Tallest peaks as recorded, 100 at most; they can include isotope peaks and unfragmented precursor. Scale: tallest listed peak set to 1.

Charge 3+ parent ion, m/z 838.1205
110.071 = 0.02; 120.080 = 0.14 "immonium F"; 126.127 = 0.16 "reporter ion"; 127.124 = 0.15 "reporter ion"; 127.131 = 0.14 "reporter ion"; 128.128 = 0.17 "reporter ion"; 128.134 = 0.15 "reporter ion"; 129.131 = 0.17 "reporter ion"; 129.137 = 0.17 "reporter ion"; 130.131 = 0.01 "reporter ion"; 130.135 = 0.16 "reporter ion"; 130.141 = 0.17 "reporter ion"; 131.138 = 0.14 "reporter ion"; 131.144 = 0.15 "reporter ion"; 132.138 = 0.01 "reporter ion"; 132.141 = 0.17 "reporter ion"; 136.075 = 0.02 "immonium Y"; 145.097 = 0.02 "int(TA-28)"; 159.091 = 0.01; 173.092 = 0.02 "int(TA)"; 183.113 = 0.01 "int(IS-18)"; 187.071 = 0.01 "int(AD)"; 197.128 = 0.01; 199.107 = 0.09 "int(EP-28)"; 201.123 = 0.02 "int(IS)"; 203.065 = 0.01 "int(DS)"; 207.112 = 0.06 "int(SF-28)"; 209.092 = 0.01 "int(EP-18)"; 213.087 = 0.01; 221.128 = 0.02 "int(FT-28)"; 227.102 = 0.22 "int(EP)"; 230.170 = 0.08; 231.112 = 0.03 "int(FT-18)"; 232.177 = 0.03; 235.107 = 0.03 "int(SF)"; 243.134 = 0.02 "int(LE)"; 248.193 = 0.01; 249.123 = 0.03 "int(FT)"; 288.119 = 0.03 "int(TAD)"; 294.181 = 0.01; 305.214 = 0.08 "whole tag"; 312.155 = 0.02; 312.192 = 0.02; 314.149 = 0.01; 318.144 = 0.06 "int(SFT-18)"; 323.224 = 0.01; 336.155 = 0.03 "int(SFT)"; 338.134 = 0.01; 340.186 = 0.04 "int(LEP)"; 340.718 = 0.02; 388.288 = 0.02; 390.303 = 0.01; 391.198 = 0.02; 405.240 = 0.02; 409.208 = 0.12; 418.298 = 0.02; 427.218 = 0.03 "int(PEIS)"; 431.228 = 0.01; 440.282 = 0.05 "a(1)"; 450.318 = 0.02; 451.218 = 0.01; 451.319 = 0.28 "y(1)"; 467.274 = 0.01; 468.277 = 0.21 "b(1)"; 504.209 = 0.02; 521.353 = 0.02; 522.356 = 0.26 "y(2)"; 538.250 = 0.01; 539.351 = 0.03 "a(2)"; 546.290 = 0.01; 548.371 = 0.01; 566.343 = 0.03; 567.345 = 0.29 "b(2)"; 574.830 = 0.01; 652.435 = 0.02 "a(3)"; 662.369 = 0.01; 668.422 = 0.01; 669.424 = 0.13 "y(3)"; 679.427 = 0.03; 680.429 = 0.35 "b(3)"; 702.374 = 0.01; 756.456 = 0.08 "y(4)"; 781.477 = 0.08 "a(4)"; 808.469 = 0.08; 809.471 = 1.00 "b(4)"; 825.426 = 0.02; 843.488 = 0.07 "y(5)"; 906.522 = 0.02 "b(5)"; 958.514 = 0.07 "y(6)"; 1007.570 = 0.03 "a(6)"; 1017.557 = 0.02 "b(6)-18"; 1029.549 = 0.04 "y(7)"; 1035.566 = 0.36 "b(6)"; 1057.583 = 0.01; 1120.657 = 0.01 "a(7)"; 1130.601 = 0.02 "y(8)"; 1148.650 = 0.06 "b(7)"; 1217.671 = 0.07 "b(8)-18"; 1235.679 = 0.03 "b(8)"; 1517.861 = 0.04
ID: [TMTpro]-YVLEPEISFTADSSFAK[TMTpro] (prob. 99%)
PTMs: a TMTpro tag on the N-terminus and a TMTpro tag on K17 | Molecular formula: C104[13C]14H180N20[15N]4O35 | Precursor mass error: +0.1 ppm | Explained intensity: 88% | Cleavages seen: 16 of 16 | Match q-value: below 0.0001 | Observed mass: 2511.340 Da | Residues the ladder does not order: none

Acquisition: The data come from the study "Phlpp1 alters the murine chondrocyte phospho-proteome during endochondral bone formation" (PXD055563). The origin of the sample is Mus musculus. Sample conditions: material: chondrocytes; extract: total protein (unenriched); fraction: 05. Protein cleavage by trypsin. Instrument | Orbitrap Fusion Lumos.